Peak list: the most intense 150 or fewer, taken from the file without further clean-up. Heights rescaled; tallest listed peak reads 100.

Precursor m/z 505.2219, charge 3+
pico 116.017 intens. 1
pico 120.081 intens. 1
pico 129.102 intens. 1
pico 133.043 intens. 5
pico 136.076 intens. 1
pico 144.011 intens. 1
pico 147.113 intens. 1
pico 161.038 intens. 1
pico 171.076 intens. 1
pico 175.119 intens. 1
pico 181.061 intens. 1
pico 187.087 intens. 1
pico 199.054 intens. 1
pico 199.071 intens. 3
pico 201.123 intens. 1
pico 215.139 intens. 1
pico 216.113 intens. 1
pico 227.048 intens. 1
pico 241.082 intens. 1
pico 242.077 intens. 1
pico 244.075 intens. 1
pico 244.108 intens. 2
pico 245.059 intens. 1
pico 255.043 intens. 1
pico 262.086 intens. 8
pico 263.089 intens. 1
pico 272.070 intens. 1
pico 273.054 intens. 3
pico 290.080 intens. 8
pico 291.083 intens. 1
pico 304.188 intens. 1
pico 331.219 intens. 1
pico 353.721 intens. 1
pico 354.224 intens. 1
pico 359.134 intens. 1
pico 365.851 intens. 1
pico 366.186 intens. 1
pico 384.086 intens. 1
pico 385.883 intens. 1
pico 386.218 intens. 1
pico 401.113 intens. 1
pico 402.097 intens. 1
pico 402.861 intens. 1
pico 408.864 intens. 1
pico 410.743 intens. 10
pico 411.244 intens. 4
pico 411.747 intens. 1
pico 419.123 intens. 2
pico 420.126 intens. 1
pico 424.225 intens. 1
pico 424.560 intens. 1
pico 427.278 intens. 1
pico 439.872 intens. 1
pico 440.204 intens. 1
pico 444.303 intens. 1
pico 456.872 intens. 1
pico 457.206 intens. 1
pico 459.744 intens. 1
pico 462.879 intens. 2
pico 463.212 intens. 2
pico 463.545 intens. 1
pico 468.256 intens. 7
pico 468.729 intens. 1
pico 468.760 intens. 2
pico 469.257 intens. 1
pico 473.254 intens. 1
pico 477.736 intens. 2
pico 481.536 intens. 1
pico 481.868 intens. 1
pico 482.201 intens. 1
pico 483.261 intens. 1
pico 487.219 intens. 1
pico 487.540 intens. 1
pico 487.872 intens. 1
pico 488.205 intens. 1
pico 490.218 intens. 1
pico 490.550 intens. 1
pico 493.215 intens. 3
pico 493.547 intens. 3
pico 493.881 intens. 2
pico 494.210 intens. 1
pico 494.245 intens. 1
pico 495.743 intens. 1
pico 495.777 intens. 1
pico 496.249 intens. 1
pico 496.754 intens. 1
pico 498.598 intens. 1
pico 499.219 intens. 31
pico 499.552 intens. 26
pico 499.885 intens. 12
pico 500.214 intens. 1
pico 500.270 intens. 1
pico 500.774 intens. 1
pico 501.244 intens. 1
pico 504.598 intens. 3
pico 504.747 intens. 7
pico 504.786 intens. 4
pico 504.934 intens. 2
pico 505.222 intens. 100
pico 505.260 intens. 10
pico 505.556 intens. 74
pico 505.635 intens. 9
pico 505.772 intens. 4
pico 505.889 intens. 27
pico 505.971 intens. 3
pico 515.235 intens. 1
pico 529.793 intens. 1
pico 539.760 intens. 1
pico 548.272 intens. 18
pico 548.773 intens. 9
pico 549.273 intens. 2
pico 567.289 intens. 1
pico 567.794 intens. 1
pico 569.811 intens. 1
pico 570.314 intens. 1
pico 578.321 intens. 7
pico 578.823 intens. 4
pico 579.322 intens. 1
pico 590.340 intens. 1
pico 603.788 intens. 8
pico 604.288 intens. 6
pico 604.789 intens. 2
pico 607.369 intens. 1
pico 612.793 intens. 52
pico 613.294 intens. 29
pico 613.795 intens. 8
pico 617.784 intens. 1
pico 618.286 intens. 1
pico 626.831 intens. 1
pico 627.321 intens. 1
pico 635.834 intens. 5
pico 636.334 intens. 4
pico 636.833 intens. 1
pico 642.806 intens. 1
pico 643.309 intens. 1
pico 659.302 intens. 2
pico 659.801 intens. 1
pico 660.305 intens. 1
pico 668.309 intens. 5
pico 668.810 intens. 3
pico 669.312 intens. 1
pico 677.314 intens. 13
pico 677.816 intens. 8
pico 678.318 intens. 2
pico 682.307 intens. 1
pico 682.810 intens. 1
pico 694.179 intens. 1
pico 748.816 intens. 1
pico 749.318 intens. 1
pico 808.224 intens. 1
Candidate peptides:
* C[+57.0215]EEC[+57.0215]DNVYIRR	very strong
Modifications: carbamidomethylation on C1 and carbamidomethylation on C4 | Neutral mass: 1512.644 Da | Residues the ladder does not order: none
Annotation: 133.043 a1; 136.076 imm. Y; 175.119 y1; 262.086 a2; 263.089 a2 isotope; 272.070 b2-H2O; 290.080 b2; 291.083 b2 isotope; 304.188 y4++; 331.219 y2; 353.721 y5++; 354.224 y5++ isotope; 365.851 y8+++; 366.186 y8+++ isotope; 401.113 b3-H2O; 408.864 y9+++; 410.743 y6++; 411.244 y6++ isotope; 411.747 y6++ 2nd isotope; 419.123 b3; 420.126 b3 isotope; 427.278 y3-NH3; 444.303 y3; 459.744 y7-NH3++; 468.256 y7++; 468.760 y7++ isotope; 499.219 parent-H2O+++; 499.552 parent-H2O+++ isotope; 499.885 parent-H2O+++ 2nd isotope; 505.222 parent+++; 505.556 parent+++ isotope; 505.889 parent+++ 2nd isotope; 539.760 y8-NH3++; 548.272 y8++; 548.773 y8++ isotope; 549.273 y8++ 2nd isotope; 590.340 y4-NH3; 603.788 y9-H2O++; 604.288 y9-H2O++ isotope; 604.789 y9-H2O++ 2nd isotope; 607.369 y4; 612.793 y9++; 613.294 y9++ isotope; 613.795 y9++ 2nd isotope; 668.309 y10-H2O++; 668.810 y10-H2O++ isotope; 669.312 y10-H2O++ 2nd isotope; 677.314 y10++; 677.816 y10++ isotope; 678.318 y10++ 2nd isotope; 694.179 b5; 808.224 b6

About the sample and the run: Sample conditions: run type: standard. Fragmentation by HCD. Source: synthetic peptides.